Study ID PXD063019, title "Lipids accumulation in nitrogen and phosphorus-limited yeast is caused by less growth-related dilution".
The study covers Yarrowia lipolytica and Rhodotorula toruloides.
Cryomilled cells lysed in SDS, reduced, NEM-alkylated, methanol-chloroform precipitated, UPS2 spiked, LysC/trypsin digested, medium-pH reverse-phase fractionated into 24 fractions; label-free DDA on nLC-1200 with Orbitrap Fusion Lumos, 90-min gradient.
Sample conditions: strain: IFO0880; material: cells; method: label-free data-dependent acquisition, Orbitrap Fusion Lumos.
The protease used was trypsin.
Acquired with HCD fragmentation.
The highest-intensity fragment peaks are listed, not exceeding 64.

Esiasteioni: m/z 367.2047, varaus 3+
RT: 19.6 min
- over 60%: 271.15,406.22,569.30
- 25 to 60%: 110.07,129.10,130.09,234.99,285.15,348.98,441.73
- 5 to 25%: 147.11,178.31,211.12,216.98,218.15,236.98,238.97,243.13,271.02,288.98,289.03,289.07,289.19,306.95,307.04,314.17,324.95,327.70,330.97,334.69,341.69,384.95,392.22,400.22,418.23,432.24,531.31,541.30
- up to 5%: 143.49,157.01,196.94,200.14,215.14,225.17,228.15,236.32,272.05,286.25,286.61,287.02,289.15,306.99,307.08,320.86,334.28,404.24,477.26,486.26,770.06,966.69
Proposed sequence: ARFGHLEAAK
Reliability: 99%
PTMs: none
Calculated monoisotopic mass: 1098.5934 Da
Mass error: -1.0 ppm
Matched intensity: 56%
Bonds covered: 7 of 9
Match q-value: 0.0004
Protein match: FGENESH: predicted gene_11.27 protein (FGENESH: predicted gene_11.27, A0A0K3CMG8)
Residues: 74-83
Protein's organism: Rhodotorula toruloides
Order not fixed by the main ion series: A1-R2, F3-G4
Peak identities: {"b5": 569.30, "b7^2": 406.22, "b5^2": 285.15, "b8^2": 441.73, "y1-18": 129.10, "imm(H)": 110.07, "y1-17": 130.09, "b6^2": 341.69, "b4": 432.24, "y1": 147.11, "y5": 531.31, "y3": 289.19, "y4": 418.23, "a5": 541.30, "y2": 218.15, "y4-18": 400.22, "b2-17": 211.12, "internal LEA": 314.17, "internal LE": 243.13, "y6^2": 334.69, "a4": 404.24, "internal LE-28": 215.14, "b2": 228.15, "b9^2": 477.26, "y2-18": 200.14}